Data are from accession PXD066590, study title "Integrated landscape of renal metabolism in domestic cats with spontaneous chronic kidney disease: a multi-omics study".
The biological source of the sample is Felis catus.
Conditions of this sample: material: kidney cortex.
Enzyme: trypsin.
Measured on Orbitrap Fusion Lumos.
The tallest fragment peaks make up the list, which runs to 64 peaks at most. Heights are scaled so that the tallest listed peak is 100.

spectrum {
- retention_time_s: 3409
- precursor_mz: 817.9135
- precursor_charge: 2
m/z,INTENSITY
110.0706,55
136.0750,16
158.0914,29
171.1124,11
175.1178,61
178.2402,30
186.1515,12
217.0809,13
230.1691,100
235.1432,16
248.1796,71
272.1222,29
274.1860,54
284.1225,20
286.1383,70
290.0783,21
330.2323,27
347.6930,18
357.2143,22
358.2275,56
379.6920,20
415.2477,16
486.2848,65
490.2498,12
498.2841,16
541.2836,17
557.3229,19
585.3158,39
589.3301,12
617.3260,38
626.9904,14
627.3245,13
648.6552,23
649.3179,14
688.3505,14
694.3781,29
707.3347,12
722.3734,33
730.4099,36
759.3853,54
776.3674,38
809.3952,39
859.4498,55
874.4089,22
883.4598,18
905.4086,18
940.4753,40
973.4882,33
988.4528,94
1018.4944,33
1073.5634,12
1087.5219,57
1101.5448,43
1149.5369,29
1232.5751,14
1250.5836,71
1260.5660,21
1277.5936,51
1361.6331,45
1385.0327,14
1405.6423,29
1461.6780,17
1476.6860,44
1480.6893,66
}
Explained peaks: 175.1178 y1 | 274.1860 y2 | 776.3674 y6 | 905.4086 y7 | 1018.4944 y8 | 1149.5369 y9 | 1277.5936 y10 | 358.2275 b1 | 486.2848 b2 | 617.3260 b3 | 730.4099 b4 | 859.4498 b5 | 973.4882 b6 | 1101.5448 b7 | 1361.6331 b9 | 158.0914 y1-NH3 | 1260.5660 y10-NH3 | 330.2323 a1 | 589.3301 a3 | 809.3952 precursor-NH3^2+ | 230.1691 cleaved tag
Candidate: [TMT6plex]-QQMLENQMEVR (almost certain)
Modified residues: a TMT 6/10/11-plex tag on the N-terminus | Molecular formula: C64[13C]4H116N19[15N]O22S2 | Monoisotopic mass: 1633.8119 Da | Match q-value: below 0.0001 | Organism: Felis catus | Observed mass: 1633.812 Da